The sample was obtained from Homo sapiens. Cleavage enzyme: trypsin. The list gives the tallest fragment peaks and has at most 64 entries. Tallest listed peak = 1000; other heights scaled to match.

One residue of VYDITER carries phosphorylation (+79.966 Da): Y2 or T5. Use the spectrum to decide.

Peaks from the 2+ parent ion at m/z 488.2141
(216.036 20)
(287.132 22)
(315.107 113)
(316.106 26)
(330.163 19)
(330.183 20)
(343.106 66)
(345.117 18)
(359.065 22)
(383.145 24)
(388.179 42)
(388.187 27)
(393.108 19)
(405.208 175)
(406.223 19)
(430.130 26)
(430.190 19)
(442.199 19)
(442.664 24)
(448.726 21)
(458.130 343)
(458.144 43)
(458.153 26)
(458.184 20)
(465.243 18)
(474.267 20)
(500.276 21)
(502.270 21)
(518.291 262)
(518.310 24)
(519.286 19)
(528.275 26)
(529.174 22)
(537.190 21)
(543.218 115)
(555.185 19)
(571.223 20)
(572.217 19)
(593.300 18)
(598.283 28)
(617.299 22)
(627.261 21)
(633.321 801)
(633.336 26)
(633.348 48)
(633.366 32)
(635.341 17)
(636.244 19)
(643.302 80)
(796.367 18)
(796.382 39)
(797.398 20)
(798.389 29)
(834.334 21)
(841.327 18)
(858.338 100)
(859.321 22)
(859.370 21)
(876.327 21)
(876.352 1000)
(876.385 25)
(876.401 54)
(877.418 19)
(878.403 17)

The modification resides on Y2; written in full, VY[Phospho]DITER. A fit to b3 at 458.130, y4 at 518.291 and y5 at 633.321 is obtained with Y2 and not with T5.

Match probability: 0.99
Peak assignments: y2-NH3 at 287.132 | a2 at 315.107 | b2 at 343.106 | internal Y[Phospho]D at 359.065 | y3-NH3 at 388.179 | y3 at 405.208 | a3 at 430.130 | b3 at 458.130 | y4-H2O at 500.276 | y4 at 518.291 | a4 at 543.218 | b4 at 571.223 | y5 at 633.321 | y6-H2O at 858.338 | y6-NH3 at 859.321 | y6 at 876.352